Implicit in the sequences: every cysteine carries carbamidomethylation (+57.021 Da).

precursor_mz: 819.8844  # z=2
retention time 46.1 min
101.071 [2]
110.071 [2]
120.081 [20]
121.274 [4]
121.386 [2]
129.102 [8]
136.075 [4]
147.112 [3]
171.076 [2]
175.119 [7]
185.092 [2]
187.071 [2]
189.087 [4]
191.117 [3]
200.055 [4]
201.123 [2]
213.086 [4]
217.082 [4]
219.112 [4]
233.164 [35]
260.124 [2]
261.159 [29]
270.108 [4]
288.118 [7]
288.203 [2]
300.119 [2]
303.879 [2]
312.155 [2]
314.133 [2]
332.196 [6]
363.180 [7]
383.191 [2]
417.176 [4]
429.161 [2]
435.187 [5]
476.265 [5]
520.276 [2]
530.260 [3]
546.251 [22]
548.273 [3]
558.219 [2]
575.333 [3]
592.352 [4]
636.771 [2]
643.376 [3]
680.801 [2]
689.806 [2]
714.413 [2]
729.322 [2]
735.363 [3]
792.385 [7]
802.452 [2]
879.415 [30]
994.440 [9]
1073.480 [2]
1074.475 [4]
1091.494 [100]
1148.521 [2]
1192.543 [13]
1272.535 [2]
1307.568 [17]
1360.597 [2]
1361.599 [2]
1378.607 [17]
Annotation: 175.119 y(1) +R, 363.180 y(3) +GM, 476.265 y(4) +L, 575.333 y(5) +V, 735.363 y(6) +C, 792.385 y(7) +G, 879.415 y(8) +S, 994.440 y(9) +D, 1091.494 y(10) +P, 546.251 y(10)++, 1192.543 y(11) +T, 1307.568 y(12) +N(+0.98), 1378.607 y(13) +A, 689.806 y(13)++, 261.159 b(2) +IF, 332.196 b(3) +A, 548.273 b(5) +N(+0.98)T, 1073.480 y(10)-H2O, 1074.475 y(10)-NH3, 1360.597 y(13)-H2O, 680.801 y(13)-H2O++, 530.260 b(5)-H2O, 233.164 a(2), 520.276 a(5), 185.092 internal-PD-CO, 187.071 internal-AN(+0.98), 189.087 internal-N(+0.98)T-CO, 191.117 internal-FA-CO, 213.086 internal-PD, 217.082 internal-N(+0.98)T, 219.112 internal-FA, 270.108 internal-AN(+0.98)T-H2O, 288.118 internal-AN(+0.98)T, 300.119 internal-PDS, 314.133 internal-N(+0.98)TP, 429.161 internal-N(+0.98)TPD, 435.187 internal-FAN(+0.98)T, 120.081 Imm-F, 1361.599 y(13)-H2O 13C
Ranking:
* IFAN(+0.98)TPDSGCVLGMR (confidence 99%)
PTMs: deamidation on N4
Cleavages seen: 12 of 14
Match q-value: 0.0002
Source protein: ATP-dependent 6-phosphofructokinase, muscle type (PFKM, P08237)
Measured neutral mass: 1637.754 Da

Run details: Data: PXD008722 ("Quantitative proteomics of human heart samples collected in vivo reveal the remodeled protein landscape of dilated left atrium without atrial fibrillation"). Biological source: Homo sapiens. The sample: material: right atrium biopsy; clinical group: mitral valve regurgitation; fraction: 11. The digestion used trypsin. Acquisition details: instrument Q Exactive, fragmentation HCD.